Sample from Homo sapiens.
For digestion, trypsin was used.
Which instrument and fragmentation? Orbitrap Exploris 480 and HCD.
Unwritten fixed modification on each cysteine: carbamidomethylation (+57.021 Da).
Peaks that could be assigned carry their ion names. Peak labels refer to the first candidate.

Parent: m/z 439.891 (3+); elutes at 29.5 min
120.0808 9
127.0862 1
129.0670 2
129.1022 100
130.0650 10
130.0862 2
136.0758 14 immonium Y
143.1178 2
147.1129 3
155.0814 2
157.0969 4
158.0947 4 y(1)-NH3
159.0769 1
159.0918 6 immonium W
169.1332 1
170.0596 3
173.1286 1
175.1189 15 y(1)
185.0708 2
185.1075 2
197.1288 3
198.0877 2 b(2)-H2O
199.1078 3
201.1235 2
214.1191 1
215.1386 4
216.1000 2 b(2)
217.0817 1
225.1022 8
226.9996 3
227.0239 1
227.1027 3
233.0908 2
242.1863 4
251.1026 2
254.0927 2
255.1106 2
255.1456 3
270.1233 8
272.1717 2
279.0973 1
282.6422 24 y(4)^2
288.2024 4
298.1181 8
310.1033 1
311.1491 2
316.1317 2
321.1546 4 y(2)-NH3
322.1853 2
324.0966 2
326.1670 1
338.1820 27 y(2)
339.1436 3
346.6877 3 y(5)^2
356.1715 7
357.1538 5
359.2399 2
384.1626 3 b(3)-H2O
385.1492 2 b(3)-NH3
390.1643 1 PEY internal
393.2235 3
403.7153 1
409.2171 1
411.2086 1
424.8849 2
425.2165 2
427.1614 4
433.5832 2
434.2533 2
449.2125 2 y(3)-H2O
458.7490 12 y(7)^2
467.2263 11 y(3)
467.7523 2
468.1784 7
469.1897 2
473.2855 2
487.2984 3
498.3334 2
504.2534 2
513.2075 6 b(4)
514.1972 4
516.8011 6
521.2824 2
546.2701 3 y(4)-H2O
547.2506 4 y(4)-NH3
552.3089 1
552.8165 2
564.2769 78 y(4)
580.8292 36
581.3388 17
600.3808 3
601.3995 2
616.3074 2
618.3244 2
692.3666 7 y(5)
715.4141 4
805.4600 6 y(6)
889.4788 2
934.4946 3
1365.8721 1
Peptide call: NTWE(-h2o)LKPEYR
Probability correct: 70%
Lower-ranked matches: NT(-h2o)WELKPEYR (confidence 20%)
The site of the modification is ambiguous.
From protein: General transcription factor IIF subunit 2 (GTF2F2, P13984)
Residues: 231-240
Observed mass: 1316.651 Da